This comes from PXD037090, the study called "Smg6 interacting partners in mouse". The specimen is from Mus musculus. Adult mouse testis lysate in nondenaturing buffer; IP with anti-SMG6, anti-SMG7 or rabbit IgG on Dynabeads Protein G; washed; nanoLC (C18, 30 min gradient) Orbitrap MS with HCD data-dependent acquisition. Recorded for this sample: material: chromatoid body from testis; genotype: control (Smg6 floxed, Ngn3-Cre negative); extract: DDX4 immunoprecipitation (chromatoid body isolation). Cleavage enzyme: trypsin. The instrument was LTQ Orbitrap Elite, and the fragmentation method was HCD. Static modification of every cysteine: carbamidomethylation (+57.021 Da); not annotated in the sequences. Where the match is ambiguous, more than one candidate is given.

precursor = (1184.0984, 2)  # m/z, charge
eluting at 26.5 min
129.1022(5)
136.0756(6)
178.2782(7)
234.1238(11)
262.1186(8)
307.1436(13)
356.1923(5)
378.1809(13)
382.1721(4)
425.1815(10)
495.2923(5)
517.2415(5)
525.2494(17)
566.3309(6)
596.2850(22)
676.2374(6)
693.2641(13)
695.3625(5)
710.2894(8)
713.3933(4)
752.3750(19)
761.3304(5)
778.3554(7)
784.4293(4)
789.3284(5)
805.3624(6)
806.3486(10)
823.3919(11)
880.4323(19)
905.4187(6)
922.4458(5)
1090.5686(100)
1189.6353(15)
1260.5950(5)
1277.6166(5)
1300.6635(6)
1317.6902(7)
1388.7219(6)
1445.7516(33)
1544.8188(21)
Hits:
1. NFYGGNGIVGAQVPLGAGVAFACK, probability 0.99
Modified residues: only the fixed ones; Monoisotopic mass: 2366.1841 Da; Backbone bonds with an ion: 16 of 23; From protein: Pyruvate dehydrogenase E1 component subunit alpha, testis-specific form, mitochondrial (Pdha2, P35487); Residues: 160-183; Measured neutral mass: 2366.182 Da
Peaks accounted for: 307.1436: y2+; 378.1809: y3+; 525.2494: y4+; 596.2850: y5+; 695.3625: y6+; 752.3750: y7+; 880.4323: y9+; 1090.5686: y11+; 1189.6353: y12+; 1317.6902: y13+; 1388.7219: y14+; 1445.7516: y15+; 1544.8188: y16+; 262.1186: b2+; 425.1815: b3+; 710.2894: b7+; 922.4458: b9+; 1277.6166: b13+; 129.1022: y1-H2O+; 1300.6635: y13-NH3+; 693.2641: b7-NH3+; 805.3624: b8-H2O+; 806.3486: b8-NH3+; 905.4187: b9-NH3+; 1260.5950: b13-NH3+; 234.1238: a2+; 356.1923: internal-VGAQ; 495.2923: internal-PLGAGV; 136.0756: imm. Y